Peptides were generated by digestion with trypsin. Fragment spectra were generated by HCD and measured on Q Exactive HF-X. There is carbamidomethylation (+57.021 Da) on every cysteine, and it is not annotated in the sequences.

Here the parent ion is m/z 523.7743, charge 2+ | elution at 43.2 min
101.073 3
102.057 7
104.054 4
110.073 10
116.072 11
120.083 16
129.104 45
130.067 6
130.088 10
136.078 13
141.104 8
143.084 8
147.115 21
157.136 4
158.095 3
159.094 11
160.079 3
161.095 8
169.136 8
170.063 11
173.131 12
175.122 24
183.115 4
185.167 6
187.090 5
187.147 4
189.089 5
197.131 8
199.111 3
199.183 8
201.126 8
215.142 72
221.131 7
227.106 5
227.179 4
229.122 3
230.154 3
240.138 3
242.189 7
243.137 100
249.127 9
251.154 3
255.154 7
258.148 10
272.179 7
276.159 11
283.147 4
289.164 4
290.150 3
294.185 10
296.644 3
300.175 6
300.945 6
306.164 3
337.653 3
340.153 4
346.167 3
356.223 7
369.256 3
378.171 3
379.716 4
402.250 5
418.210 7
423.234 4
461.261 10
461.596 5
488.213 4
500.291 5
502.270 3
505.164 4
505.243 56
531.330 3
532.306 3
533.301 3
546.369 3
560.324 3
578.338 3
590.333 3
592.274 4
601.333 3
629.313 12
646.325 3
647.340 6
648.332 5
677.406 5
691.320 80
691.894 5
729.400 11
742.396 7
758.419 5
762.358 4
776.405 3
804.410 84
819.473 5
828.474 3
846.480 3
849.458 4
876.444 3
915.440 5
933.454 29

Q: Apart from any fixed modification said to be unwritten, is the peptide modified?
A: No, none to report.

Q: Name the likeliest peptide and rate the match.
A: IEIWSQDR (prob. 99%)

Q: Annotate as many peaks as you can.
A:
175.122	y1
290.150	y2
418.210	y3
505.243	y4
691.320	y5
346.167	y5^2
804.410	y6
933.454	y7
243.137	b2
356.223	b3
158.095	y1-17
488.213	y4-17
337.653	y5-17^2
915.440	y7-18
215.142	a2
272.179	int. IW-28
300.175	int. IW
101.073	imm(Q)
102.057	imm(E)
159.094	imm(W)

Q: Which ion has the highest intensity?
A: The signal at m/z 243.137 is annotated b2: the first 2 residues (IE), charge 1+.

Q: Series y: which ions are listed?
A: y1, y2, y3, y4, y5, y6 and y7.

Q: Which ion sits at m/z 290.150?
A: Ion y2 is the peak at m/z 290.150: the last 2 residues (DR), charge 1+.

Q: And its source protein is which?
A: Transcriptional regulator MraZ (mraZ, A0AAW8RAE2, Carnobacterium divergens), residues 112 to 119.